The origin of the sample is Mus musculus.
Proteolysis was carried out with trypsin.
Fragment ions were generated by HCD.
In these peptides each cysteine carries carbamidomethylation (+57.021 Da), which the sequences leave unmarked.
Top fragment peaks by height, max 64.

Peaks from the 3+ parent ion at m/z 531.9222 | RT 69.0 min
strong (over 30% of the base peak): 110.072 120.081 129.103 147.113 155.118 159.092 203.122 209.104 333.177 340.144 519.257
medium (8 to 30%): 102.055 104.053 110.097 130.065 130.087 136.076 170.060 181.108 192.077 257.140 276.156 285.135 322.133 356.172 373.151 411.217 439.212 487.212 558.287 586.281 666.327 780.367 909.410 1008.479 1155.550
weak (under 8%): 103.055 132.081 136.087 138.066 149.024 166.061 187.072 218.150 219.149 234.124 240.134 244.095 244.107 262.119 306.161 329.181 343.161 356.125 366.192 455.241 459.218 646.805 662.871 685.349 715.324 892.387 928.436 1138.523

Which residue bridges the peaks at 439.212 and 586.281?
A gap of 147.069 fits phenylalanine (F), residue mass 147.068.

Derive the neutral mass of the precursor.
1592.745 Da, obtained as 3 × (m/z − 1.00728).

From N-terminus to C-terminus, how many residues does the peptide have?
It contains 13 residues.

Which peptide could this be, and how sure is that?
* VMAHFVENFWGEK (99%)

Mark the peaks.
{"120.08": "imm. F", "110.07": "imm. H", "209.10": "internal AH", "333.18": "y3", "159.09": "imm. W", "129.10": "y1-H2O", "519.26": "y4", "147.11": "y1", "340.14": "internal MAH", "203.12": "a2", "130.09": "y1-NH3", "356.17": "internal AHF", "586.28": "b5", "102.06": "imm. E", "181.11": "internal AH-CO", "257.14": "internal HF-CO", "285.14": "internal HF", "558.29": "a5", "1008.48": "y8", "411.22": "a4", "439.21": "b4", "104.05": "imm. M", "1155.55": "y9", "780.37": "y6", "909.41": "y7", "666.33": "y5", "276.16": "y2", "487.21": "internal MAHF", "373.15": "internal WGE", "685.35": "b6", "234.12": "internal NF-CO", "244.11": "internal WG", "646.81": "y10^2+", "244.10": "internal EN", "455.24": "internal AHFV", "715.32": "b12-H2O^2+", "892.39": "y7-NH3", "928.44": "b8", "187.07": "internal GE", "262.12": "internal NF", "1138.52": "y9-NH3", "343.16": "internal VEN"}

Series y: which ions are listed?
y1, y2, y3, y4, y5, y6, y7, y8, y9 and y10.

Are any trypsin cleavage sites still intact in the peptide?
No missed sites.

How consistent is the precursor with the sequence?
The mass error is +0.1 ppm, as the calculated m/z is 531.9221.

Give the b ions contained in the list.
b4, b5, b6 and b8.